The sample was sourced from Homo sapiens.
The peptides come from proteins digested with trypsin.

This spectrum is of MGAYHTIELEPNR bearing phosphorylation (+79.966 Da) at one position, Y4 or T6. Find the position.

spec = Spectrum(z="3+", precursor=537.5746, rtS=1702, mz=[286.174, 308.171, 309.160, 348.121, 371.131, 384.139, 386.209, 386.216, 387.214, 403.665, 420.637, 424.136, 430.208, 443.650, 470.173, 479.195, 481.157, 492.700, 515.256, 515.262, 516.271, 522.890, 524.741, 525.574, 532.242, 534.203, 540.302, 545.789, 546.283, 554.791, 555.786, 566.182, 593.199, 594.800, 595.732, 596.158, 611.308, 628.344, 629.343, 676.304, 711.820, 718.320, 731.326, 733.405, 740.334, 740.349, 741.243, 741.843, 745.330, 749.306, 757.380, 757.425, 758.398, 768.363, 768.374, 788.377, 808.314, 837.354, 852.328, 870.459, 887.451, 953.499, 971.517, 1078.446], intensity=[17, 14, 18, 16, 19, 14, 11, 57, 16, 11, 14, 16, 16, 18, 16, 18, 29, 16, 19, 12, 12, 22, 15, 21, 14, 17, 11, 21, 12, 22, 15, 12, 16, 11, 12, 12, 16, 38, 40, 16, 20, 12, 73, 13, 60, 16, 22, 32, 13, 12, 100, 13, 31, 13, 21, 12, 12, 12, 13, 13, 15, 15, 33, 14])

The modification must be on Y4, not on T6, to fit y9 2+ at 554.791 and y8 at 971.517. Y4 carries the modification: MGAY(ph)HTIELEPNR.

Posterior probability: 99%
Explained peaks:
b6 2+ 371.131
y3 386.216
y4 515.256
y9-H2O 2+ 545.789
y9-NH3 2+ 546.283
y9 2+ 554.791
y5-NH3 611.308
y5 628.344
y10 2+ 676.304
y11 2+ 711.820
y12-H2O 2+ 731.326
y12 2+ 740.334
y6-NH3 740.349
b6 741.243
y6 757.380
y7 870.459
y8-H2O 953.499
y8 971.517
b9-H2O 1078.446